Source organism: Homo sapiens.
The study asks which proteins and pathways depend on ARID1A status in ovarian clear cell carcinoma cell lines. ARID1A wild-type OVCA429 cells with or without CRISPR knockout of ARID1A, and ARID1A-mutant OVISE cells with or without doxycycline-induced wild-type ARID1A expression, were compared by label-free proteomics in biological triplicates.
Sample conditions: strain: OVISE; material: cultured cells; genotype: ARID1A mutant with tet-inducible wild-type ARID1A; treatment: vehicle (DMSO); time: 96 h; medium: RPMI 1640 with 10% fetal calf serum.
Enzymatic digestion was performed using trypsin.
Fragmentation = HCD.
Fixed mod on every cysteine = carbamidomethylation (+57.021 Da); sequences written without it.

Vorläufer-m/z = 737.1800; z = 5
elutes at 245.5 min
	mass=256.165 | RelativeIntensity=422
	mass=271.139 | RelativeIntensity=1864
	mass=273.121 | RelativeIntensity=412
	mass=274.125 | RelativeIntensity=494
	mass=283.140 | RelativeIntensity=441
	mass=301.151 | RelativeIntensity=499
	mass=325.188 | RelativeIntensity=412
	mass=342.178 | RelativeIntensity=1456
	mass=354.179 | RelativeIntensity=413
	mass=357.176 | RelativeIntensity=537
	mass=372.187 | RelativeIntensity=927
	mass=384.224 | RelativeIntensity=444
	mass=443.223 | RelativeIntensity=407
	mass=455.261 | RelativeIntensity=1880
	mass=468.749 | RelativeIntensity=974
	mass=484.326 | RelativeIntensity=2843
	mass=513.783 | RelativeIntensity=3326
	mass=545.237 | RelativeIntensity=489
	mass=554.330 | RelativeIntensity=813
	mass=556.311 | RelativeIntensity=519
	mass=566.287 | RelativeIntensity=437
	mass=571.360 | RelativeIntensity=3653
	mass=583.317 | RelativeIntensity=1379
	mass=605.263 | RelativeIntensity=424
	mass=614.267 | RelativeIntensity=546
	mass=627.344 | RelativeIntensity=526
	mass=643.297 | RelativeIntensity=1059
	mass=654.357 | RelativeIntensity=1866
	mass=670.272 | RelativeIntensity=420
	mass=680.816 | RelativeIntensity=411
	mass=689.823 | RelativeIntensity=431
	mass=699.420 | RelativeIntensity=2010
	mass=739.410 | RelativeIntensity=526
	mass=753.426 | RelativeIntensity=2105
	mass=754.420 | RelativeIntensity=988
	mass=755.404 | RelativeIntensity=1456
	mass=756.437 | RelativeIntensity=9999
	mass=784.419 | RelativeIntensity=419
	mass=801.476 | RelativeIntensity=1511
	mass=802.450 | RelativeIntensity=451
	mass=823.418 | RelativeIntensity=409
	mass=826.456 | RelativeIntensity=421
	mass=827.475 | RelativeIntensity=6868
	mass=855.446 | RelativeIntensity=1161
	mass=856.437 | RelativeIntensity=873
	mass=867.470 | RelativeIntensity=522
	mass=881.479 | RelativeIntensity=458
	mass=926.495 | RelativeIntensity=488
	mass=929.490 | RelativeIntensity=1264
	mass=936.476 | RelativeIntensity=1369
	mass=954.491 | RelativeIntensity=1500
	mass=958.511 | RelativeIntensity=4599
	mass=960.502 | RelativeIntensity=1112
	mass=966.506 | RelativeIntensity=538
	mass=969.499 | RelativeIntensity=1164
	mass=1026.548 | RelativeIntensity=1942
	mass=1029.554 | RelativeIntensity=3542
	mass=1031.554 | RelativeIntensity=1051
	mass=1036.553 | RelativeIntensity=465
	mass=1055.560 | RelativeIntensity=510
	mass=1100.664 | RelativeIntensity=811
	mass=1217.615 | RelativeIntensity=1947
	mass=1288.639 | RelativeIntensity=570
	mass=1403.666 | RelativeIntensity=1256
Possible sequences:
1. AQAALQAVNSVQSGN[+0.9840]LALAASAAAVDAGMAMAGQSPVLR [0.40]
2. AQAALQAVNSVQ[+0.9840]SGNLALAASAAAVDAGMAMAGQSPVLR [0.30]
3. AQAALQAVNSVQSGNLALAASAAAVDAGMAMAGQSPVLR isolated at M+1 [0.20]
Protein: Polypyrimidine tract-binding protein 1 (PTBP1, P26599)
Position in protein: 147-185
Organism: Homo sapiens
Measured neutral mass: 3680.864 Da
Fragment ions (first sequence): y4+ (484.326), y5+ (571.360), y6+ (699.420), y7+ (756.437), y8+ (827.475), y9+ (958.511), y10+ (1029.554), y12+ (1217.615), y13+ (1288.639), y14+ (1403.666), b3+ (271.139), b4+ (342.178), b5+ (455.261), b6+ (583.317), b7+ (654.357), b8+ (753.426), b9+ (867.470), b10+ (954.491), y5-NH3+ (554.330), y7-NH3+ (739.410), b6-NH3+ (566.287), b10-H2O+ (936.476), b11-NH3+ (1036.553), internal-AAL (256.165), internal-QSG (273.121), internal-AMA (274.125), internal-VNS-H2O (283.140), internal-VNS (301.151), internal-GN[+0.9840]LA (357.176), internal-AVNS (372.187), internal-QAAL (384.224)